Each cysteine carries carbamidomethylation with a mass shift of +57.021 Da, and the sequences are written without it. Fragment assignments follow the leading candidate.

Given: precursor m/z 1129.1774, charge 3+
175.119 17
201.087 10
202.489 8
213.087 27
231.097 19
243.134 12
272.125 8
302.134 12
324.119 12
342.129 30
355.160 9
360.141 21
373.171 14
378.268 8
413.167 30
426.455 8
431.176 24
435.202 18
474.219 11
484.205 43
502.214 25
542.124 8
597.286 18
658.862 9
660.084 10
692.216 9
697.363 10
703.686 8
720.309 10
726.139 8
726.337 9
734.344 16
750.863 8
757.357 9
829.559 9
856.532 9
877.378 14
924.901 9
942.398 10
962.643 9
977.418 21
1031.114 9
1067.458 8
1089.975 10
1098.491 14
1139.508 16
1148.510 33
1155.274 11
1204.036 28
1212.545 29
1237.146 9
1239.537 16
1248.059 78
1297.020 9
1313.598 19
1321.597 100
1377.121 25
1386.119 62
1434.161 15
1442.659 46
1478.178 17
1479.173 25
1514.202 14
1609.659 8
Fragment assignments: 175.119 y1, 435.202 y3, 1067.458 y8, 877.378 y14^2, 977.418 y16^2, 1148.510 y19^2, 1212.545 y20^2, 1248.059 y21^2, 1321.597 y22^2, 1386.119 y23^2, 1442.659 y24^2, 1478.178 y25^2, 231.097 b2, 360.141 b3, 431.176 b4, 502.214 b5, 1139.508 y19-18^2, 1204.036 y20-17^2, 1239.537 y21-17^2, 1377.121 y23-18^2, 213.087 b2-18, 342.129 b3-18, 413.167 b4-18, 484.205 b5-18, 597.286 b6-18, 726.337 b7-18, 474.219 a5, 201.087 EA internal, 243.134 LE internal, 272.125 EAA internal, 302.134 TEA internal, 373.171 TEAA internal
Likeliest peptide: ETEAALEFAQTQLAEQGEESRECLTEMER
Confidence in the match: 0.99
Alternatives: n/a
Modifications: only the fixed ones

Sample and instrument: Sample origin: Homo sapiens. Conditions of this sample: clinical group: histologically normal; time: adult; material: pancreas; extract: basic reversed-phase peptide fractionation; method: basic reversed-phase fractionation, LTQ Orbitrap Elite; fraction: 01. The sample was digested using trypsin. The method of fragmentation was HCD.